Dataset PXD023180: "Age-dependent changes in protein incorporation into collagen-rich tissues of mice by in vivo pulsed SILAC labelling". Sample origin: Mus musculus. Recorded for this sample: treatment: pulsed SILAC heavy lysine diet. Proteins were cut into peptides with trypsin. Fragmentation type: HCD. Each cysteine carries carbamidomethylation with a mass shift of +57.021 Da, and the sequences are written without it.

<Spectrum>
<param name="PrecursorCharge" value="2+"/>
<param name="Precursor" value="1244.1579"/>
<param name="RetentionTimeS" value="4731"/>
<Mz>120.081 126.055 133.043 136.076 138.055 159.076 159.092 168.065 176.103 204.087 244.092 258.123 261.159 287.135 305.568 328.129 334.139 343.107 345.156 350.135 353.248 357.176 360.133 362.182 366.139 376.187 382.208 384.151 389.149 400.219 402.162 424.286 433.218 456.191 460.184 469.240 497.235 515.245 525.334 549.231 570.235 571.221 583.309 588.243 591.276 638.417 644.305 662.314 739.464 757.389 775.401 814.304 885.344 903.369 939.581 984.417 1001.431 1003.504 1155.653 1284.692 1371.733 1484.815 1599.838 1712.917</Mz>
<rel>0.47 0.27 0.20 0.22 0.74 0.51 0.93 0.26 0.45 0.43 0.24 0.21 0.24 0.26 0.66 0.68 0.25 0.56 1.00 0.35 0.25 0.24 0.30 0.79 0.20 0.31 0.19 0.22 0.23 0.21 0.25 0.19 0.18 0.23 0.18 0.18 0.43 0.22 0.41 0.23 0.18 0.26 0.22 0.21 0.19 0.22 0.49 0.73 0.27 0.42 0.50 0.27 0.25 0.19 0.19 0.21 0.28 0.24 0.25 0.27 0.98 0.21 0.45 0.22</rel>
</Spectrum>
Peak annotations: 120.081 (immonium F), 287.135 (internal GSAA), 334.139 (internal ADF), 353.248 (y3), 376.187 (internal DFL), 382.208 (b5-H2O), 400.219 (b5), 424.286 (y4), 497.235 (b6-H2O), 515.245 (b6), 525.334 (y5), 638.417 (y6), 644.305 (b7-H2O), 662.314 (b7), 739.464 (y7), 757.389 (b8-H2O), 775.401 (b8), 939.581 (y9), 1003.504 (b10), 1155.653 (y11), 1284.692 (y12), 1371.733 (y13), 1484.815 (y14), 1599.838 (y15), 1712.917 (y16)
Leading candidate: LGSAADFLLDISETDLSTLTASIK[+6.0201]
Estimated confidence: high
Other candidates: nothing close
Modified residues: a heavy SILAC label on K24
Formula: C103[13C]6H181N25O40
Calculated monoisotopic mass: 2486.3099 Da
Backbone bonds with an ion: 15 of 23
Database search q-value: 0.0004
Protein: Filamin-B (Flnb, Q80X90)
Protein positions: 1920-1943
Protein's organism: Mus musculus
Observed mass: 2486.301 Da
Residues the ladder does not order: L1-A5, T14-D15, L16-S17, S22-K24